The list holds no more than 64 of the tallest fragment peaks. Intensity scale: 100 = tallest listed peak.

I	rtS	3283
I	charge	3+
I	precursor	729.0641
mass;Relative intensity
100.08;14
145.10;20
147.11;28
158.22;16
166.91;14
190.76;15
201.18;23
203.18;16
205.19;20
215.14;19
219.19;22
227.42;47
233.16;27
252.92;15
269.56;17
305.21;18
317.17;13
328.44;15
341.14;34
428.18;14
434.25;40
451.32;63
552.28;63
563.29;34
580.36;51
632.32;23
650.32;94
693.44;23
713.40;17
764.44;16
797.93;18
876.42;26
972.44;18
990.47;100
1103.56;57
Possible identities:
#1 [iTRAQ8plex]-EESPENLFLELEK[iTRAQ8plex] (99%)
Modified residues: an iTRAQ 8-plex tag on the N-terminus and an iTRAQ 8-plex tag on K13; Error: -3.2 ppm; Explained intensity: 55%; Bonds covered: 9 of 12; Precursor neutral mass: 2184.170 Da
Peaks accounted for:
| m/z | ion |
|---|---|
| 990.47 | b(6) |
| 650.32 | b(3) |
| 451.32 | y(1) |
| 1103.56 | b(7) |
| 580.36 | y(2) |
| 434.25 | b(1) |
| 341.14 | internal-PEN |
| 563.29 | b(2) |
| 876.42 | b(5) |
| 693.44 | y(3) |
| 632.32 | b(3)-18 |
| 972.44 | b(6)-18 |
| 305.21 | intact tag |

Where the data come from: Biological source: Capra hircus. Sample conditions: strain: Anhui white goat; material: ovary; itraq mix: prepubertal and pubertal ovaries. Digestion was done with trypsin. Acquisition instrument: Q Exactive HF.